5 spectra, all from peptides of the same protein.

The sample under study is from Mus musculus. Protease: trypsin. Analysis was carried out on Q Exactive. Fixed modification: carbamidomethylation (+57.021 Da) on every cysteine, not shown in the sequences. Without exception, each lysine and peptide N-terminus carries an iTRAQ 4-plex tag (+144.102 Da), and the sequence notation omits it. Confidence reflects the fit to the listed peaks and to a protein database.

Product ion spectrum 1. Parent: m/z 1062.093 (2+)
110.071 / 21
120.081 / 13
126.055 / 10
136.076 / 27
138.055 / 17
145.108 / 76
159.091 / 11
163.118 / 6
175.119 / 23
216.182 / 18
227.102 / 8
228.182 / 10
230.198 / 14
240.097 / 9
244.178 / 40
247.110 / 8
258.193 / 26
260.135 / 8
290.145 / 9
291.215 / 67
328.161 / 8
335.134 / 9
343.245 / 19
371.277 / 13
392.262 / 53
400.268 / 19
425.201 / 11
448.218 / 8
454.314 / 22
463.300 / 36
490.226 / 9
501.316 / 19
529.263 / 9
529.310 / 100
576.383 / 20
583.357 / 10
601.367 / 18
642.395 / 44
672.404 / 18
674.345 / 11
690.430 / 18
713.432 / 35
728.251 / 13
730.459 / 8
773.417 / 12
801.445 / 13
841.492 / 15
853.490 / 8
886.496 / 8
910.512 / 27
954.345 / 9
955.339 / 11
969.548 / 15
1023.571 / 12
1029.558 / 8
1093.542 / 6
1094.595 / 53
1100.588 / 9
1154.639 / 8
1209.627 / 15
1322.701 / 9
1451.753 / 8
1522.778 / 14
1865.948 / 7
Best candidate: VVGELAQQMIGYNLATK 0.99
Peaks accounted for: immonium Y = 136.076, cleaved tag = 145.108, a1 = 216.182, b1 = 244.178, y1 = 291.215, AQQ internal = 328.161, GYN internal = 335.134, b2 = 343.245, y2 = 392.262, b3 = 400.268, IGYN internal = 448.218, y3 = 463.300, a4 = 501.316, b4 = 529.310, y4 = 576.383, b5 = 642.395, y5 = 690.430, b6 = 713.432, b7 = 841.492, y6 = 853.490, y7 = 910.512, b8 = 969.548, b9 = 1100.588, y9 = 1154.639

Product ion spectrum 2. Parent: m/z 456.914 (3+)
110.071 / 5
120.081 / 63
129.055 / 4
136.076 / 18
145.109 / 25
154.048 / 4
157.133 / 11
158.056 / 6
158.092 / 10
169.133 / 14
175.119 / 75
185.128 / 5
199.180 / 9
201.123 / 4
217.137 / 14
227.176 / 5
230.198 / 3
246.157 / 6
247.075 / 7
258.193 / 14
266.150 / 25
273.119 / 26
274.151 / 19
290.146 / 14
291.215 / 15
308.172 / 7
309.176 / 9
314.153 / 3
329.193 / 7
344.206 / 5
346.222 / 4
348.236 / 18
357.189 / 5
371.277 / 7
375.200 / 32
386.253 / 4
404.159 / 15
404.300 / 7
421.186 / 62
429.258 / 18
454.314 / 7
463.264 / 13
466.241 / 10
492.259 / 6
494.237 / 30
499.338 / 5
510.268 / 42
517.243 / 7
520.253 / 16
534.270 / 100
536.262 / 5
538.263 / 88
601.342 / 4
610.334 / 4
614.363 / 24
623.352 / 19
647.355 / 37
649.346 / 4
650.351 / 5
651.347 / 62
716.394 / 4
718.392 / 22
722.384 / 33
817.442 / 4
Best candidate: ETYLAILMDR 0.99
Peaks accounted for: immonium Y = 136.076, cleaved tag = 145.109, LA-CO internal = 157.133, y1-NH3 = 158.092, y1 = 175.119, LA internal = 185.128, IL-CO internal = 199.180, IL internal = 227.176, a1 = 246.157, MD internal = 247.075, y2-NH3 = 273.119, b1 = 274.151, y2 = 290.146, b2-H2O = 357.189, b2 = 375.200, y3-NH3 = 404.159, y3 = 421.186, a3 = 510.268, y4-NH3 = 517.243, b3-H2O = 520.253, y4 = 534.270, b3 = 538.263, a4 = 623.352, y5 = 647.355, b4 = 651.347, y6 = 718.392, b5 = 722.384

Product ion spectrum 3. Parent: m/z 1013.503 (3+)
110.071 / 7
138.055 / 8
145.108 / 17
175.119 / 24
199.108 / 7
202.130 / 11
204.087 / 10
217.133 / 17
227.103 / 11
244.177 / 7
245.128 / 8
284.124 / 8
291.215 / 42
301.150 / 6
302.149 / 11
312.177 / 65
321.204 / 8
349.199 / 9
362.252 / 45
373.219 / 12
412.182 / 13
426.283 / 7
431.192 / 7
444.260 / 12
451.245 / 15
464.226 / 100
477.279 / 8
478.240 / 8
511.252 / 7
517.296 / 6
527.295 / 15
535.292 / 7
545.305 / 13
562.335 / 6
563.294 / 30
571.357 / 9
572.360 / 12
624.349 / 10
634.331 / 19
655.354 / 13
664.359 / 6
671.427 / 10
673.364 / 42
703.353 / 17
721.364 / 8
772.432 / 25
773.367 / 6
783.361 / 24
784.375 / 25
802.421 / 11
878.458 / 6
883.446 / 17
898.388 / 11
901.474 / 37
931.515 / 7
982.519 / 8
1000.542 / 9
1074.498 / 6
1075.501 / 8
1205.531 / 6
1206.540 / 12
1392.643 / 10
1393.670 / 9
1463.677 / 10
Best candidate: IDATQVEVNPFGETPEGQVVCFDAK 0.99
Peaks accounted for: cleaved tag = 145.108, PEG internal = 284.124, y1 = 291.215, ATQ internal = 301.150, PFG internal = 302.149, y2 = 362.252, b2 = 373.219, PEGQ internal = 412.182, PFGE internal = 431.192, b3 = 444.260, y3 = 477.279, PEGQV internal = 511.252, b4-H2O = 527.295, b4 = 545.305, y4 = 624.349, b5-H2O = 655.354, b5 = 673.364, b6 = 772.432, y5 = 784.375, y6 = 883.446, b7 = 901.474, y7 = 982.519, b8 = 1000.542

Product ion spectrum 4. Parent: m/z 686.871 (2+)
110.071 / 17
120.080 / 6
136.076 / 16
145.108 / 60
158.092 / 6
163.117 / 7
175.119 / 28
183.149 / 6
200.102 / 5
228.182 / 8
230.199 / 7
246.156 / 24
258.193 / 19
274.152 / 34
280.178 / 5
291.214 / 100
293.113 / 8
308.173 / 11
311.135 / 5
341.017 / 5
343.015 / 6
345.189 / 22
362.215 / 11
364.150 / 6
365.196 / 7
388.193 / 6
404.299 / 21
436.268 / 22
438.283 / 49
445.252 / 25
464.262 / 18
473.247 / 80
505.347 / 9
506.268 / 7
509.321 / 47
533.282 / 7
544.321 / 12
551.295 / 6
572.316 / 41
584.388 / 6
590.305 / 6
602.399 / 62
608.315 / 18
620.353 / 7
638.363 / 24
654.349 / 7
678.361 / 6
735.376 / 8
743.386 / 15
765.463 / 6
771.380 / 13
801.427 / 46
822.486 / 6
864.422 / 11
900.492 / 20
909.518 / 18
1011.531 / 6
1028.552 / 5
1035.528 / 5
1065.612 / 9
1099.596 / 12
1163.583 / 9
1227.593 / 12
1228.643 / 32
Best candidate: EAQVYEAFK 0.99
Peaks accounted for: immonium F = 120.080, immonium Y = 136.076, cleaved tag = 145.108, AQ internal = 200.102, a1 = 246.156, b1 = 274.152, y1 = 291.214, YE internal = 293.113, b2 = 345.189, YEA internal = 364.150, y2 = 438.283, a3 = 445.252, b3 = 473.247, y7-NH3²⁺ = 506.268, y3 = 509.321, a4 = 544.321, b4 = 572.316, y4-H2O = 620.353, y4 = 638.363, precursor-NH3²⁺ = 678.361, b5 = 735.376, y5 = 801.427, b6 = 864.422, y6 = 900.492, y7-NH3 = 1011.531, y7 = 1028.552, y8 = 1099.596

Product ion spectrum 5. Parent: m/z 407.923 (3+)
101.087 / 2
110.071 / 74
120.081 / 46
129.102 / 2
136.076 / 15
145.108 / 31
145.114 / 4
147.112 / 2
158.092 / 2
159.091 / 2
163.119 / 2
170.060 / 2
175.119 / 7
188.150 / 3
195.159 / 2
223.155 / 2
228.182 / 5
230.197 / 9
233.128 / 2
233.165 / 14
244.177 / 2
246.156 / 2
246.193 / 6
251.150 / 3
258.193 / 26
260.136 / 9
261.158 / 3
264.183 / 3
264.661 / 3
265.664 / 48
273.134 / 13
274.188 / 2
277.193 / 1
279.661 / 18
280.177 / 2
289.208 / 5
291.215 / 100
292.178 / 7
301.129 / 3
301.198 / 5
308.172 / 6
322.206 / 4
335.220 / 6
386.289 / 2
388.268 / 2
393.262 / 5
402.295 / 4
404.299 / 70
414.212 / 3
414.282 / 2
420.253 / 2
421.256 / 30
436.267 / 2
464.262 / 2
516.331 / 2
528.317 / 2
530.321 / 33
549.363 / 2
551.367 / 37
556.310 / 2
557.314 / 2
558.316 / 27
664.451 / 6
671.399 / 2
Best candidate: LYHLFLK 0.98
Peaks accounted for: immonium H = 110.071, immonium F = 120.081, immonium Y = 136.076, cleaved tag = 145.108, HL-CO internal = 223.155, a1 = 230.197, LF-CO internal = 233.165, HL internal = 251.150, b1 = 258.193, LF internal = 261.158, YH-CO internal = 273.134, y1-NH3 = 274.188, b3²⁺ = 279.661, y1 = 291.215, YH internal = 301.129, y2-H2O = 386.289, a2 = 393.262, y2 = 404.299, YHL internal = 414.212, b2 = 421.256, a3 = 530.321, y3 = 551.367, b3 = 558.316, y4 = 664.451, b4 = 671.399

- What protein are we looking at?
  Succinate--CoA ligase [GDP-forming] subunit beta, mitochondrial (Suclg2, Q9Z2I8).

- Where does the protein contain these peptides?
  VVGELAQQMIGYNLATK (113-129), ETYLAILMDR (152-161), LYHLFLK (229-235), IDATQVEVNPFGETPEGQVVCFDAK (236-260), EAQVYEAFK (340-348).

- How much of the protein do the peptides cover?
  68 of 433 residues, which is 16%.